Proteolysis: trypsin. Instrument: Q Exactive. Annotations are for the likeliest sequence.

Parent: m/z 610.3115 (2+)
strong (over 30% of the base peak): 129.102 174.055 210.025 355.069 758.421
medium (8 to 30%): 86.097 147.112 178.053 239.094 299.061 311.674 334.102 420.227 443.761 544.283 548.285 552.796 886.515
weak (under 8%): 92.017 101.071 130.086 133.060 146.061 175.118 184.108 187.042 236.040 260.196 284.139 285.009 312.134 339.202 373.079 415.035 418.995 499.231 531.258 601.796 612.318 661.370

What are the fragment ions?
147.112	y1 +K
260.196	y2 +L
420.227	y3 +C(cam)
548.285	y4 +Q
661.370	y5 +L
758.421	y6 +P
886.515	y7 +K
443.761	y7++
552.796	y8++ +W(diox)
334.102	b2 +DW(diox)
129.102	y1-H2O
130.086	y1-NH3
531.258	y4-NH3
544.283	y8-NH3++
601.796	prec-NH3++
339.202	internal PLQ
499.231	internal PLQC(cam)
612.318	internal PLQC(cam)L
86.097	immonium L/I
101.071	immonium Q

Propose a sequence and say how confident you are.
DW(diox)KPLQC(cam)LK (prob. 90%)

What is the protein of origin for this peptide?
Clustered mitochondria protein homolog (CLUH, O75153, Homo sapiens), residues 208 to 216; number of other genes with the same peptide: 1.

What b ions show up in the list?
b2.

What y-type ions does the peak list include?
y1, y2, y3, y4, y5, y6, y7 and y8.